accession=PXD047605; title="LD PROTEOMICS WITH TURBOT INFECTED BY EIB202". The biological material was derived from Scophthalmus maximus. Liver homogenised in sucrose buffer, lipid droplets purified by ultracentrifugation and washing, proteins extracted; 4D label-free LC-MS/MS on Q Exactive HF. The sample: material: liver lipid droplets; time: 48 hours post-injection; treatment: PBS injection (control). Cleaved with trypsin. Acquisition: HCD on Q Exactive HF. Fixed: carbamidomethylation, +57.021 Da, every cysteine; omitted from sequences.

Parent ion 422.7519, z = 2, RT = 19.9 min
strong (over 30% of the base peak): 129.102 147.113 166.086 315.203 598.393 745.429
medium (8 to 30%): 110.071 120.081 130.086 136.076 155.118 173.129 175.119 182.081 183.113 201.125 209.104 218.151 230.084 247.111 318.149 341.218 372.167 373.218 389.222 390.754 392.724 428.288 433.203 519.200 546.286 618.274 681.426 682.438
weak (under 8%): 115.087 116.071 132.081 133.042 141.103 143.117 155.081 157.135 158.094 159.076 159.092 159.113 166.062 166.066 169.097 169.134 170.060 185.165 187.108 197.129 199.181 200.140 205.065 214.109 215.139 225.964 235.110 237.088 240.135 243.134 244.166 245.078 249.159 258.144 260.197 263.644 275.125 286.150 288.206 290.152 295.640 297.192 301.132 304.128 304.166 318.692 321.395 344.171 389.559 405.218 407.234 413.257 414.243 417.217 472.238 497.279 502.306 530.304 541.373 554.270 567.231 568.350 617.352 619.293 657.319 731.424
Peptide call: VM[Oxidation]GLLPAK [99%]
Modifications: oxidation on M2 | Monoisotopic mass: 843.4888 Da | Mass error: +0.5 ppm | Intensity explained: 48% | Bonds covered: 7 of 7 | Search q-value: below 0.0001 | Measured neutral mass: 843.489 Da | Order not shown by the fragments: none
Annotation:
ion	m/z
y1-H2O	129.102
y1-NH3	130.086
y1	147.113
b2-CH4SO	183.113
y2-H2O	200.140
y2-NH3	201.125
y2	218.151
b3-CH4SO	240.135
b2	247.111
y3-H2O	297.192
y3	315.203
M[Oxidation]GL internal	318.149
y7-CH4SO++	341.218
y7++	373.218
a4	389.222
parent-CH4SO++	390.754
parent-NH3++	414.243
b4	417.217
y4	428.288
a5	502.306
b5	530.304
y5	541.373
y6	598.393
y7-CH4SO	681.426
y7	745.429